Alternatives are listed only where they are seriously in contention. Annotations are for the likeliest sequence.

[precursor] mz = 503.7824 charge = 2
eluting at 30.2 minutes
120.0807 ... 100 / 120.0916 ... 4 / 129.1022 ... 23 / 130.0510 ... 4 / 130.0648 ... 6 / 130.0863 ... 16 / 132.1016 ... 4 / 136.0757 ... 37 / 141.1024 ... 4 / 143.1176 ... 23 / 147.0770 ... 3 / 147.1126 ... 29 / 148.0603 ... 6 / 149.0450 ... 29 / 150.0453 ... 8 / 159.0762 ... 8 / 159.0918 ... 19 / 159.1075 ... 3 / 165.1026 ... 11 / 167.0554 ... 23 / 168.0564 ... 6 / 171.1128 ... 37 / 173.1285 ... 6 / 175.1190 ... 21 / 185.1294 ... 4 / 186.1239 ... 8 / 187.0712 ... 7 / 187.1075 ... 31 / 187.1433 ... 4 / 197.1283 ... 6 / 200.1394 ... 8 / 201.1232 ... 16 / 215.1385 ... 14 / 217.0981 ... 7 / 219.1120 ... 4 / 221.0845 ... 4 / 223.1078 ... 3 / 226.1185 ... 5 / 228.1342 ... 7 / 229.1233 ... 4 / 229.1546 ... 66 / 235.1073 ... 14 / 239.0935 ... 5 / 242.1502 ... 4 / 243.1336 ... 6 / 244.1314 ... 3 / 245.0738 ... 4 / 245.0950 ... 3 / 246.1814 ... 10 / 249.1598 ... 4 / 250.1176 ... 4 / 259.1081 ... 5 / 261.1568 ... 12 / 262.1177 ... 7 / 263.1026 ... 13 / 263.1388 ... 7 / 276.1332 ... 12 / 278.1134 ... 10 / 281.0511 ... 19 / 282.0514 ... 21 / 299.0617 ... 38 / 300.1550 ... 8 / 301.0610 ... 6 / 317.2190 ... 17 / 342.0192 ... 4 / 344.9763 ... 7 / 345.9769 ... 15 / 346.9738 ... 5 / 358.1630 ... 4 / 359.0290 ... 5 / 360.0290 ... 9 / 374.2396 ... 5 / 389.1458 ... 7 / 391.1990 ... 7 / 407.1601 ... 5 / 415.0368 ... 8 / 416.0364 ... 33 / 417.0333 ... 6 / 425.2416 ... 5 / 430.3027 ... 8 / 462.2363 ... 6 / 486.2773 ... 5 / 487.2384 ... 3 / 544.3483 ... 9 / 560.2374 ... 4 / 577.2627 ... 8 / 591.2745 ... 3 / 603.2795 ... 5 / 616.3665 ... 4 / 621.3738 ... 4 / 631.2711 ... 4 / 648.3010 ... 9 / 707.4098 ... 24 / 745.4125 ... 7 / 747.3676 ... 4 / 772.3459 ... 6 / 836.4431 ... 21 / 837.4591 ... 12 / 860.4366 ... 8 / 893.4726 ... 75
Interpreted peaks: 147.1126 -> y(1), 246.1814 -> y(2), 317.2190 -> y(3), 430.3027 -> y(4), 544.3483 -> y(5), 707.4098 -> y(6), 836.4431 -> y(7), 893.4726 -> y(8), 171.1128 -> b(2), 300.1550 -> b(3), 577.2627 -> b(5), 129.1022 -> y(1)-H2O, 130.0863 -> y(1)-NH3, 229.1546 -> y(2)-NH3, 560.2374 -> b(5)-NH3, 143.1176 -> a(2), 391.1990 -> int YNL, 462.2363 -> int YNLA, 136.0757 -> Y immonium
Sequence: LGEYNLAVK
P(correct): 99%
Modifications: none | Elemental formula: C46H75N11O14 | Calculated monoisotopic mass: 1005.5495 Da | Matched intensity: 35% | Bonds covered: 8 of 8 | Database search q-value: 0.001 | Source protein: Chymotrypsin-like elastase family member 3A (CELA3A, P09093) | Position in protein: 85-93 | Organism: Homo sapiens | Measured neutral mass: 1005.550 Da | Order not shown by the fragments: none

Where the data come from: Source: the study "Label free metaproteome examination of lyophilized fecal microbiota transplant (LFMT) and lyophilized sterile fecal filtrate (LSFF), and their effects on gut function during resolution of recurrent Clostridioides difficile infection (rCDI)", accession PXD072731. The sample analysed here came from Homo sapiens. Digest: trypsin. Fragmentation by HCD; spectra measured on Orbitrap Exploris 480.